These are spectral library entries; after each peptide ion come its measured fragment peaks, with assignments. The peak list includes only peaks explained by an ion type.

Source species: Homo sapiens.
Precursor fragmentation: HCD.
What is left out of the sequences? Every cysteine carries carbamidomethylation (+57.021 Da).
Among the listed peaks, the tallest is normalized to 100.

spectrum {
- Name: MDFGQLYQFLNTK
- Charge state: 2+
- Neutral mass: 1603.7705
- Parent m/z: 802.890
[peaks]
(120.081,48) Imm-F
(130.087,4) y1-NH3
(136.076,10) Imm-Y
(147.113,4) y1
(186.088,8) internal GQ
(219.079,10) a2
(247.074,67) b2
(248.160,11) y2
(263.103,8) internal DF
(292.129,6) internal YQ
(320.124,5) internal DFG
(333.155,35) internal FGQ
(362.203,59) y3
(394.142,8) b3
(439.194,7) internal YQF
(446.238,9) internal FGQL
(475.288,22) y4
(579.227,11) b5
(622.362,41) y5
(670.857,8) y11-H2O 2+
(692.312,9) b6
(733.391,9) y6-NH3
(750.419,38) y6
(895.466,8) y7-H2O
(913.471,100) y7
(1026.556,60) y8
(1194.613,11) y10-NH3
(1211.634,36) y10
}
Certainty: very strong, 99%

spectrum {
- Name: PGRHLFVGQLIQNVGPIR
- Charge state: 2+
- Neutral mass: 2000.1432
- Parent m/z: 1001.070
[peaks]
(110.072,30) Imm-H
(175.119,6) y1
(223.155,41) internal HL-CO
(251.150,100) internal HL
(442.279,32) y4
(497.289,13) internal HLFV
(655.386,8) y6
(783.451,11) y7
(837.486,11) y15-NH3 2+
(845.994,49) y15 2+
(896.527,34) y8
(1009.617,10) y9
(1137.679,8) y10
(1194.698,56) y11
(1293.774,42) y12
(1440.829,79) y13
}
Certainty: strong, 90%

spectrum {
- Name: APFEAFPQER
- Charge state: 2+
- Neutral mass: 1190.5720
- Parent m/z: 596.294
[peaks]
(120.081,52) Imm-F
(141.103,39) a2
(169.098,37) b2
(175.120,32) y1
(217.134,47) internal PF-CO
(226.119,11) internal PQ
(245.129,38) internal PF
(249.124,14) internal FE-CO
(277.118,17) internal FE
(298.156,9) b3-H2O
(316.165,8) b3
(348.156,17) internal FEA
(355.162,4) internal PQE
(374.172,24) internal PFE
(417.212,7) a4
(445.211,23) b4
(495.225,4) internal FEAF
(512.248,16) y8 2+
(516.246,10) b5
(529.276,100) y4
(676.343,65) y5
(747.382,100) y6
(858.418,11) y7-H2O
(876.424,66) y7
(1023.494,61) y8
}
Certainty: very strong, 99%